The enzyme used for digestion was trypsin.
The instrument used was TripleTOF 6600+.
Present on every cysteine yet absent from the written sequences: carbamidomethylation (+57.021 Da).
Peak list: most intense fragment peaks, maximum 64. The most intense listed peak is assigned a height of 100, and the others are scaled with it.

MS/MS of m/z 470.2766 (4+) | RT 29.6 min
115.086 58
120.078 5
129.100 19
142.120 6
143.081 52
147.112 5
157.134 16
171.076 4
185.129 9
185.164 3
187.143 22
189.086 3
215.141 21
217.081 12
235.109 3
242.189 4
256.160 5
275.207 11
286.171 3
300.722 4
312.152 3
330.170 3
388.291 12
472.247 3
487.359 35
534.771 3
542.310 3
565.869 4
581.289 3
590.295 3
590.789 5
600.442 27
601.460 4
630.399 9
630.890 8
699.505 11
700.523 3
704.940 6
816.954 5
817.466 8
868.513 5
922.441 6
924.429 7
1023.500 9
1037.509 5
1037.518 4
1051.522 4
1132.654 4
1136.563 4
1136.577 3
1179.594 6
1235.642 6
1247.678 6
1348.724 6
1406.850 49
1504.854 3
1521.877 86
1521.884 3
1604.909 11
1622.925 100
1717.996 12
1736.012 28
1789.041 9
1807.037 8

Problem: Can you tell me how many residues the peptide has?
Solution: The peptide has 16 residues.

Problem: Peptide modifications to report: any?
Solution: Negative.

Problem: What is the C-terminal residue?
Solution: Lysine, K.

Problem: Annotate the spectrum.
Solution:
147.112 → y1 +K
275.207 → y2 +K
388.291 → y3 +L
487.359 → y4 +V
600.442 → y5 +L
300.722 → y5(2+)
699.505 → y6 +V
565.869 → y9(2+) +RFQ
630.399 → y10(2+) +E
1406.850 → y11 +F
1521.877 → y12 +D
1622.925 → y13 +T
1736.012 → y14 +L
868.513 → y14(2+)
1807.037 → y15 +A
143.081 → b2 +AA
472.247 → b5 +LTD
1051.522 → b9
1179.594 → b10 +Q
590.295 → b10(2+)
129.100 → y1-18
1504.854 → y12-17
1604.909 → y13-18
1717.996 → y14-18
1789.041 → y15-18
581.289 → b10-18(2+)
115.086 → a2
157.134 → int. AL-28
185.129 → int. AL
187.143 → int. LT-28
189.086 → int. TD-28
215.141 → int. LT
217.081 → int. TD
120.078 → Imm-F

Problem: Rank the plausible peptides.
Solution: AALTDFERFQVLVLKK
Probability: 0.99
Next best: n/a

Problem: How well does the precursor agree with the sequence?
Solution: From the calculated m/z, 470.2766, an error of -0.1 ppm follows.

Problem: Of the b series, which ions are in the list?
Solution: b2, b5, b9 and b10.

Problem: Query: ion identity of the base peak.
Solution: The signal at m/z 1622.925 is annotated y13: the last 13 residues (TDFERFQVLVLKK), charge 1+.